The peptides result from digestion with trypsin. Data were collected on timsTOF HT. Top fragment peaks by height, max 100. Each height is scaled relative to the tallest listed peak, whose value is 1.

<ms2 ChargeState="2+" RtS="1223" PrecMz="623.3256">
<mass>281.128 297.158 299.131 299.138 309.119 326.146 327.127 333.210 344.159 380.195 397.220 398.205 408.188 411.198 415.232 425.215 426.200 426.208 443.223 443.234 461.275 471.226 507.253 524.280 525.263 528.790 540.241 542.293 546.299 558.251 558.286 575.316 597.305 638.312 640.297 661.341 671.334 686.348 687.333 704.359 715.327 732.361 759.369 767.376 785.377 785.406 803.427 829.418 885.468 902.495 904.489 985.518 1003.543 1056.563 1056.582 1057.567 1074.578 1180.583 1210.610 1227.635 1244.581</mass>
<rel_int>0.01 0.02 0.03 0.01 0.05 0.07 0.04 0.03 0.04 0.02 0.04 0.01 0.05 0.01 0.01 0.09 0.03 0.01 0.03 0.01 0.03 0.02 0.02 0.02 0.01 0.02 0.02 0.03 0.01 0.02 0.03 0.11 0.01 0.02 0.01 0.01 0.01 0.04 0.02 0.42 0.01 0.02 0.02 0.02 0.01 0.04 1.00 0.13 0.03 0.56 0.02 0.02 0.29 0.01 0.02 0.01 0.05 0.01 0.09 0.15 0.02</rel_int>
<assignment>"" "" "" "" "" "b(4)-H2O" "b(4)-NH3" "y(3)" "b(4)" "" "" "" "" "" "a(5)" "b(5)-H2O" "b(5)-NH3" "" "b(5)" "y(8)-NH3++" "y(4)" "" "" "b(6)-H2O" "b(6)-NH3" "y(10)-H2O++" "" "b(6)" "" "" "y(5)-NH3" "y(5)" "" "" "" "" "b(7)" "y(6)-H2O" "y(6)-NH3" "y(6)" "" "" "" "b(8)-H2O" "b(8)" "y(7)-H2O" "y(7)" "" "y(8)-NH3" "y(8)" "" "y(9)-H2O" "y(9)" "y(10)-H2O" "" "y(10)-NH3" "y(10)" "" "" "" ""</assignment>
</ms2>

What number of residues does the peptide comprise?
12 residues.

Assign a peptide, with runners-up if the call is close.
{"GNATVVENQSVK": "almost certain, 99%"}

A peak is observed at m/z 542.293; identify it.
m/z 542.293 is due to b(6), that is, the first 6 residues (GNATVV), charge 1+.

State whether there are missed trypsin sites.
It has none.

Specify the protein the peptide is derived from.
Aerolysin family beta-barrel pore-forming toxin (D1632_11525, A0A3M7L8C0), residues 297 to 308.